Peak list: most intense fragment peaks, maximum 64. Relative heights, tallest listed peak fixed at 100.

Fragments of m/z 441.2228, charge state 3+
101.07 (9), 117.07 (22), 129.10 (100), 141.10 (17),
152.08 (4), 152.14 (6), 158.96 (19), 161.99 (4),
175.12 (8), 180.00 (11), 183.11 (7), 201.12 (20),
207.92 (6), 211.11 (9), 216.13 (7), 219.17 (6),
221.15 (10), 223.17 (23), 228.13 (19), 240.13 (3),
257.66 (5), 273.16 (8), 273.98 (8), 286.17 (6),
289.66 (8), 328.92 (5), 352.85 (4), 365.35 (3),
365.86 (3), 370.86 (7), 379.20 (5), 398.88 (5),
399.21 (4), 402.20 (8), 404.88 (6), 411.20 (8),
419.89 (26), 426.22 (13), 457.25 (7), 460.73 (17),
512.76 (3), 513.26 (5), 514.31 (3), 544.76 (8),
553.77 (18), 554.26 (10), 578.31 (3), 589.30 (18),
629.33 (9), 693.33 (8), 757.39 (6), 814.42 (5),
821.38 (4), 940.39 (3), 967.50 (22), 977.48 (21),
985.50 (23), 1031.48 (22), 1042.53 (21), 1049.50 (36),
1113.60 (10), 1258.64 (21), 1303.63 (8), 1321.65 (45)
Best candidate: (cam)-SKEVQDM(ox)QKR
Posterior probability: 70%
Not ruled out: SKE(cam)VQDM(ox)QKR 5%
Too few site-determining ions to place the modification firmly.
Peak assignments (first sequence): {"101.07": "Q immonium", "117.07": "a1", "175.12": "y1", "257.66": "y4-64^2", "273.16": "b2", "289.66": "y4^2", "379.20": "y6-64^2", "402.20": "b3", "411.20": "y6^2", "419.89": "parent-64^3", "460.73": "y7^2", "514.31": "y4-64", "578.31": "y4", "589.30": "y9^2", "629.33": "y5-64", "693.33": "y5", "757.39": "y6-64", "985.50": "y8-64", "1031.48": "y8-18", "1049.50": "y8", "1113.60": "y9-64", "1321.65": "parent"}

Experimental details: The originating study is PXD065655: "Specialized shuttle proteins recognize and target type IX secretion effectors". The sample was obtained from Flavobacterium johnsoniae. Digestion: trypsin. The instrument was Q Exactive Plus. The software merged each recognised isotope cluster into one peak at charge 1.